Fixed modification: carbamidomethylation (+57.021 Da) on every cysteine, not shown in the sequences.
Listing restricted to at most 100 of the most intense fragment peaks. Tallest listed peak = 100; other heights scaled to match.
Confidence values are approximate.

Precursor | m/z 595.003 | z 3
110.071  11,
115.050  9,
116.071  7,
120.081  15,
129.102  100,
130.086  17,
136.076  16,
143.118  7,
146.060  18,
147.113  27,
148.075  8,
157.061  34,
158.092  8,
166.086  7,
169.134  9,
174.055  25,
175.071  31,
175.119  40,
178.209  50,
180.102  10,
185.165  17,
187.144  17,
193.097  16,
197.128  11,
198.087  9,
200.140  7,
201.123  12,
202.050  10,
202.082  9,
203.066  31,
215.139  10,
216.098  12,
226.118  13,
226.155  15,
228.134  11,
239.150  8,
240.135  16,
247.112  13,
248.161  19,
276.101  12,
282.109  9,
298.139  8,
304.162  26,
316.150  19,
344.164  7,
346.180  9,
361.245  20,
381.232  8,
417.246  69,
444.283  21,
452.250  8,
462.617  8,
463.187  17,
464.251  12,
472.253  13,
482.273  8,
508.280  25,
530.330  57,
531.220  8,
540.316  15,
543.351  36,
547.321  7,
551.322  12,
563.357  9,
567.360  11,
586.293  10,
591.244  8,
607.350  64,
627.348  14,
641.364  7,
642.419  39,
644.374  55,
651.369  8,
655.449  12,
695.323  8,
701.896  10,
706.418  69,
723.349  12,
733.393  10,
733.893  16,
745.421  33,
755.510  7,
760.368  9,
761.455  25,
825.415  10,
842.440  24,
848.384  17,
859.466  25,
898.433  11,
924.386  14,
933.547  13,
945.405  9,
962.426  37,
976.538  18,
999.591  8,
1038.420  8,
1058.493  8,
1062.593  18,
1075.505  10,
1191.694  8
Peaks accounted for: nothing assigned
Top candidate: unknown
Neutral mass: 1781.987 Da

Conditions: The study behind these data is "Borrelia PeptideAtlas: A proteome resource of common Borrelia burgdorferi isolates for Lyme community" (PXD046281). This sample is of Borreliella burgdorferi origin. Sample details: run type: fraction series; strain: B31-5A4; extract: total proteome, high pH reversed-phase fractionation; fraction: fraction 5.